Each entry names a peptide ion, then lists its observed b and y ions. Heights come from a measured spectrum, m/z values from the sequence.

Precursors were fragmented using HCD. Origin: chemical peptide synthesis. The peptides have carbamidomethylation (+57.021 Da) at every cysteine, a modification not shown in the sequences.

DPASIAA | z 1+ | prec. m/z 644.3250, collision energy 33
161.092 114 y2
213.087 386 b2
274.176 45 y3
284.124 681 b3
371.156 999 b4
484.240 182 b5
555.277 295 b6

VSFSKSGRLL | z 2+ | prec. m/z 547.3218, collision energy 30
132.102 140 y1
187.108 230 b2
334.176 30 b3
337.221 130 y6^2
380.737 170 y7^2
401.287 20 y3
421.208 90 b4
425.233 90 b8^2
454.272 959 y8^2
458.309 160 y4
481.775 50 b9^2
497.788 999 y9^2
545.341 769 y5
549.303 30 b5
636.335 50 b6
673.436 420 y6
760.468 470 y7
907.536 290 y8
994.568 70 y9

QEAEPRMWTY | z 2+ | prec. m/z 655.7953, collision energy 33
182.081 230 y1
258.108 90 b2
283.129 150 y2
329.146 50 b3
491.726 30 y7^2
565.258 80 b9^2
711.342 20 b6
756.350 30 y5
842.383 20 b7
853.403 999 y6
982.445 140 y7
1028.462 30 b8
1053.482 500 y8
1129.510 20 b9
1182.525 90 y9

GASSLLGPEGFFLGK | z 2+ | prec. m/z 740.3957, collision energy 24
147.113 20 y1
204.134 100 y2
216.098 20 b3
303.130 20 b4
317.218 40 y3
399.213 10 y7^2
416.214 160 b5
464.287 50 y4
476.250 10 y9^2
529.298 190 b6
532.792 30 y10^2
586.320 70 b7
589.334 20 y11^2
632.850 20 y12^2
668.377 30 y6
676.366 20 y13^2
894.472 360 y8
951.493 999 y9
1016.505 10 b11
1064.578 480 y10
1163.573 20 b12
1177.662 50 y11
1264.694 20 y12
1276.657 40 b13

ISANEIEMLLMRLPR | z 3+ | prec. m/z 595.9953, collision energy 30
201.123 100 b2
272.172 20 y2
515.307 50 y8^2
579.828 160 y9^2
636.370 210 y10^2
700.891 140 y11^2
757.907 280 b13^2
793.431 619 y13^2
836.947 999 y14^2

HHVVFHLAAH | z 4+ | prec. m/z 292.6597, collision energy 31
138.066 130 b2^2
156.077 999 y1
227.114 200 y2
237.135 20 b4^2
274.651 210 y5^2
275.125 779 b2
298.151 200 y3
348.185 80 y6^2
374.194 120 b3
379.198 30 b6^2
411.235 120 y4
473.262 100 b4
548.294 60 y5
620.330 60 b5

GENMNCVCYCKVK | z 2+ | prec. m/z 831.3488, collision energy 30
147.113 340 y1
187.071 340 b2
246.181 330 y2
301.114 899 b3
374.276 90 y3
432.155 100 b4
534.307 400 y4
546.198 80 b5
558.754 60 y8^2
615.775 210 y9^2
681.295 340 y10^2
697.370 390 y5
706.228 90 b6
738.317 689 y11^2
805.297 100 b7
857.401 999 y6
956.469 579 y7
1116.500 739 y8
1230.543 999 y9
1361.583 260 y10
1475.626 70 y11

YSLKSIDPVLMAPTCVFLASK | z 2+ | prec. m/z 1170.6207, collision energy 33
147.113 128 y1
234.145 256 y2
251.103 205 b2
305.182 128 y3
364.187 102 b3
418.266 205 y4
492.282 230 b4
565.334 282 y5
579.314 410 b5
692.398 230 b6
807.425 999 b7
1003.546 128 b9
1022.534 794 y9
1093.571 435 y10
1116.630 77 b10
1224.612 256 y11
1337.696 256 y12
1533.817 666 y14
1648.844 77 y15

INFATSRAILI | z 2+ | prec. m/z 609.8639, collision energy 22
132.102 150 y1
228.134 699 b2
245.186 999 y2
358.270 30 y3
375.203 260 b3
395.714 10 b7^2
429.307 10 y4
431.233 230 b8^2
446.240 100 b4
487.775 539 b9^2
496.300 60 y9^2
544.317 509 b10^2
547.287 20 b5
553.322 30 y10^2
585.408 30 y5
672.440 100 y6
773.488 230 y7
790.421 20 b7
844.525 220 y8
861.458 150 b8
974.542 649 b9
991.594 330 y9
1087.626 120 b10
1105.636 50 y10

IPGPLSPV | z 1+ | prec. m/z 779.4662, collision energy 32
211.144 380 b2
215.139 999 y2
268.166 170 b3
302.171 230 y3
365.218 569 b4
478.302 150 b5
512.308 160 y5
565.334 370 b6
569.329 110 y6
662.387 80 b7
666.382 709 y7

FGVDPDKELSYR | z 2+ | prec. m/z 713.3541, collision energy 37
175.119 200 y1
205.097 390 b2
304.166 90 b3
338.182 40 y2
398.222 70 y6^2
419.193 110 b4
425.214 150 y3
455.735 50 y7^2
504.261 490 y8^2
538.298 300 y4
561.775 100 y9^2
611.309 10 y10^2
639.820 70 y11^2
667.341 340 y5
795.436 549 y6
910.463 260 y7
1007.516 999 y8
1122.543 160 y9
1221.611 10 y10
1278.632 20 y11

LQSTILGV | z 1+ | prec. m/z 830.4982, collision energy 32
175.108 23 y2
242.150 999 b2
288.192 184 y3
329.182 276 b3
401.276 34 y4
430.230 448 b4
502.324 23 y5
543.314 287 b5
589.356 11 y6
656.398 57 b6
713.419 34 b7

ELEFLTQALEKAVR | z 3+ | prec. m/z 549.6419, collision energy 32
175.119 70 y1
243.134 140 b2
274.187 30 y2
345.224 80 y3
358.227 20 y6^2
372.177 50 b3
393.745 90 y7^2
457.775 150 y8^2
473.319 130 y4
508.298 999 y9^2
564.840 659 y10^2
602.362 180 y5
638.375 480 y11^2
702.896 320 y12^2
715.446 220 y6
759.438 20 y13^2
786.483 380 y7
914.542 150 y8
1015.589 180 y9
1128.674 30 y10

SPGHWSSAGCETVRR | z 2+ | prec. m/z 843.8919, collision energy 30
175.119 567 y1
185.092 27 b2
379.172 216 b4
531.336 81 y4
565.252 189 b5
652.284 54 b6
654.809 108 y11^2
723.339 243 y12^2
751.849 999 y13^2
756.836 81 b14^2
800.376 243 y14^2
810.353 54 b8
1035.500 54 y9
1122.532 135 y10
1156.448 81 b11
1308.611 81 y11
1512.665 189 b14